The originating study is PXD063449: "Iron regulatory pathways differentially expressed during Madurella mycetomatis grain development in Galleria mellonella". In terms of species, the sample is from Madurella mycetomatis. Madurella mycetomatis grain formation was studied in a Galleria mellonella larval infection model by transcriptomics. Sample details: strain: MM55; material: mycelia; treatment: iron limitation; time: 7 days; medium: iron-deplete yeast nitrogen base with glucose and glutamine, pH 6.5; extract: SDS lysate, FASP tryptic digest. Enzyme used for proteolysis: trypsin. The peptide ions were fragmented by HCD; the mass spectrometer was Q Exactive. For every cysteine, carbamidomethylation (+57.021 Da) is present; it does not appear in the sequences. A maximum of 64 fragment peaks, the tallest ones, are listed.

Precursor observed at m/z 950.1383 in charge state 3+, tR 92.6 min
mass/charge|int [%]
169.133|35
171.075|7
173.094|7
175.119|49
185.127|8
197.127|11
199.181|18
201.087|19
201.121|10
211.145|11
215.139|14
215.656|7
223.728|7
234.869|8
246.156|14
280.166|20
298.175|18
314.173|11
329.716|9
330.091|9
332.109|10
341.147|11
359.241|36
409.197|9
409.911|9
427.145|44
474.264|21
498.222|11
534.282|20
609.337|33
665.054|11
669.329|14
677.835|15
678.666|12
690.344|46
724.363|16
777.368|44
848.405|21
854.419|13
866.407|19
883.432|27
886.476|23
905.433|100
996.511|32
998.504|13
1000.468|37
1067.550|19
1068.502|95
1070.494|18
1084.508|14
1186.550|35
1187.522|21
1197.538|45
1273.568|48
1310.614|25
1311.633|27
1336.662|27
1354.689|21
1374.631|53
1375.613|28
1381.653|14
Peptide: IIGPNAGEMIAEGTLALEYGASSEDIAR
Posterior probability: 0.99
Precursor mass error: -1.0 ppm; Matched intensity: 55%; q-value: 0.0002; Protein: Dihydrolipoyl dehydrogenase (MMYC01_204952, A0A175W4E2); Measured neutral mass: 2847.393 Da; Termini: one end was not made by the enzyme; Order taken from the database: G3-M9, E12-T14, S23-E24
Annotation:
internal AE-CO: 173.094
y1: 175.119
internal IA: 185.127
internal TL-H2O: 197.127
a2: 199.181
internal AE: 201.087
internal TL: 215.139
y2: 246.156
internal IAE: 314.173
internal SED: 332.109
y3: 359.241
y4: 474.264
y6: 690.344
y7: 777.368
y8: 848.405
b9-NH3: 866.407
b9: 883.432
y9: 905.433
b10: 996.511
b11: 1067.550
y10: 1068.502
y11: 1197.538
y12: 1310.614
y26++: 1311.633
b14-H2O: 1336.662
b14: 1354.689
y13: 1381.653